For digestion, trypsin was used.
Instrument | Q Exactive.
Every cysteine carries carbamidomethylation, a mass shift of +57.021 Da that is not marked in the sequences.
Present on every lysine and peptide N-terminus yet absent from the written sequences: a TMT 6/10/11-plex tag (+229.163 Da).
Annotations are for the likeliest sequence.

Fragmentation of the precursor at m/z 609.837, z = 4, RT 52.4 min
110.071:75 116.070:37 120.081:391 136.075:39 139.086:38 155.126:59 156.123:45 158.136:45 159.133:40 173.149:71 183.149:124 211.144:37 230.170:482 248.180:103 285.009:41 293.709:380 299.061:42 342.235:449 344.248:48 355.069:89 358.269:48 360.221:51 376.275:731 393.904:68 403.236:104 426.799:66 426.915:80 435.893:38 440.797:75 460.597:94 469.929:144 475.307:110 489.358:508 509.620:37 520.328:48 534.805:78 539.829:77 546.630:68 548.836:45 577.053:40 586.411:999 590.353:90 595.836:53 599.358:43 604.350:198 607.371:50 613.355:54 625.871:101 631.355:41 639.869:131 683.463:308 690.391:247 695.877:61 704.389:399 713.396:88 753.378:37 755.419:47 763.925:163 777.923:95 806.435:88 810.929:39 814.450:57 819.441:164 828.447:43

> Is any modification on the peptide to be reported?
Yes, the peptide carries phosphorylation on S4.

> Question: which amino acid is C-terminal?
Lysine (K).

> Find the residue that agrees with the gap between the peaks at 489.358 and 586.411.
The gap equals 97.053 and corresponds to proline (P), which has a residue mass of 97.053.

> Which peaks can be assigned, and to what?
- 110.071: H immonium
- 120.081: F immonium
- 183.149: internal PL-CO
- 211.144: internal PL
- 230.170: cleaved tag
- 293.709: y3++
- 342.235: y4++
- 376.275: y1
- 435.893: b6+++
- 440.797: b3++
- 475.307: b4-H3PO4++
- 489.358: y2
- 539.829: b5-H3PO4++
- 586.411: y3
- 604.350: b6-H3PO4++
- 639.869: b7-H3PO4++
- 683.463: y4
- 704.389: b8-H3PO4++
- 753.378: b8++
- 777.923: b9-H3PO4++
- 828.447: b10-H3PO4++

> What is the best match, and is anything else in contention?
RKHS[Phospho]EEAEFTPPLK
Confidence: 99%
Alternatives: n/a

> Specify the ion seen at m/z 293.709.
The peak at m/z 293.709 is assigned to y3++, which represents the last 3 residues (PLK), charge 2+.

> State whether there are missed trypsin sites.
Yes: after R1 and K2 (2 in all).

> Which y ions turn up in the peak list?
y1, y2, y3 and y4.

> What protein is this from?
DNA-directed RNA polymerase I subunit RPA43 (POLR1F, Q3B726), residues 313 to 326.